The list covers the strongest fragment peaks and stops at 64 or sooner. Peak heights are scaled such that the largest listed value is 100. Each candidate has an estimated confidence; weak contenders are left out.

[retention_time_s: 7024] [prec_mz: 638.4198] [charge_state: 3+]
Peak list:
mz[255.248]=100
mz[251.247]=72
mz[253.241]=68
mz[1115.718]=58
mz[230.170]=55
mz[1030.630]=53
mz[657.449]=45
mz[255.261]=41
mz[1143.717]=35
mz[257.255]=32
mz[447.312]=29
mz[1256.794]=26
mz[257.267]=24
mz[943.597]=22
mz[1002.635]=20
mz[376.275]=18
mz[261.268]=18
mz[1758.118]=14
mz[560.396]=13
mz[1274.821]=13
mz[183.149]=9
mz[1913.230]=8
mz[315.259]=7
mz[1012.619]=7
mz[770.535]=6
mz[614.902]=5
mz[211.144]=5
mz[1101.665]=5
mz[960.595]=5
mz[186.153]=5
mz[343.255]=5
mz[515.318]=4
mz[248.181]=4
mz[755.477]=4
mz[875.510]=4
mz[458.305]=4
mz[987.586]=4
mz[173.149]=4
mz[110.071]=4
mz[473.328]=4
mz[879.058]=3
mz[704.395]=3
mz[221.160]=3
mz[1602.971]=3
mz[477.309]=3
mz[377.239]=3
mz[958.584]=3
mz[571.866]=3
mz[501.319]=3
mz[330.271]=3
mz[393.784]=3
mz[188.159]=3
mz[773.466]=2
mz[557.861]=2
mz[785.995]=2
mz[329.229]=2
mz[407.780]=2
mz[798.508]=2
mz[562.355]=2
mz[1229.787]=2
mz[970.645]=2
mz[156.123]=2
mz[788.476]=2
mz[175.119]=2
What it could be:
  [TMT6plex]-INK[TMT6plex]ESLLPIAK[TMT6plex] - almost certain
Monoisotopic mass: 1912.2330 Da
Share of listed intensity explained: 45%
Bonds covered: 9 of 10
Residues the ladder does not order: N2-K3
Fragment matches:
mz,ion
376.275,y1
447.312,y2
560.396,y3
657.449,y4
329.229,y4++
770.535,y5
970.645,y7
785.995,y10++
343.255,b1
407.780,b3++
943.597,b4
1030.630,b5
1143.717,b6
1256.794,b7
477.309,y7-NH3++
1012.619,b5-H2O
315.259,a1
1002.635,a5
1115.718,a6
1913.230,precursor
230.170,whole tag

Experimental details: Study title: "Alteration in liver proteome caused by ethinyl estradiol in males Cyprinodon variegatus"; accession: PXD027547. Organism(s): Cyprinodon variegatus. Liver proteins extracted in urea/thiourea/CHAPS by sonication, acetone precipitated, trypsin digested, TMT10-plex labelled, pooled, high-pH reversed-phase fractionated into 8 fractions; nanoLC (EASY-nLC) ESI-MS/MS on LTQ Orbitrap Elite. Conditions of this sample: run type: fraction series; material: liver; sex: male; TMT mix: 5 ethinyl estradiol 100 ng/L pools and 5 solvent control (DMSO) pools; time: 7 days exposure. The peptides result from digestion with trypsin. Note that the instrument was LTQ Orbitrap Elite.